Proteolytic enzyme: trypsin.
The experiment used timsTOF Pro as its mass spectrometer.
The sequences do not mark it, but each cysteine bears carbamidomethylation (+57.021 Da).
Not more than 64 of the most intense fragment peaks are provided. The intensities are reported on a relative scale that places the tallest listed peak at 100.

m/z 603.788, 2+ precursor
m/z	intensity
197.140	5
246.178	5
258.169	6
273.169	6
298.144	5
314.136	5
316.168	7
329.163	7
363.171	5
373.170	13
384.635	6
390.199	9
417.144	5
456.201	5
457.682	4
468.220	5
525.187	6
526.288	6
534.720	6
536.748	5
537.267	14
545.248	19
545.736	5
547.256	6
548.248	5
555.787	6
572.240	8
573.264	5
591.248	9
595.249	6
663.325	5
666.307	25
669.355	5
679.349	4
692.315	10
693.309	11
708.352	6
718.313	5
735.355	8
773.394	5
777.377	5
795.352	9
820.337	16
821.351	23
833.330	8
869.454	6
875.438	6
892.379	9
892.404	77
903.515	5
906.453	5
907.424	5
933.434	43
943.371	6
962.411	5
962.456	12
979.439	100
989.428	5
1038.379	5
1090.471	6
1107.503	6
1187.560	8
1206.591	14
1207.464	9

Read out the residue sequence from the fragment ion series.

Converting the precursor at m/z 603.788 (2+) to neutral mass gives 1205.561 Da.

y ions, from the C-terminus, starting at water plus a proton (19.018):
y 390.199: +371.181 = an unresolved gap
y 537.267: +147.068 = F
y 666.307: +129.040 = E
y 795.352: +129.045 = E
y 892.404: +97.052 = P
y 979.439: +87.035 = S
y 1107.503: +128.064 = Q
Step from the final y ion to the whole peptide (MH+): 99.07 = V

From these steps alone: VQSPEEF[gap 371.181].

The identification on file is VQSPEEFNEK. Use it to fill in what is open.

NEK weighs 371.180, for the gap of 371.181.
Total: 1205.556 Da calculated, 1205.561 Da from the precursor.

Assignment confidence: 99%
Ion assignments:
390.199,y3
537.267,y4
666.307,y5
795.352,y6
892.404,y7
979.439,y8
1107.503,y9
373.170,y3-NH3
962.411,y8-NH3
1090.471,y9-NH3
545.248,y9-H2O++
545.736,y9-NH3++
298.144,b3-NH3
314.136,internal SPE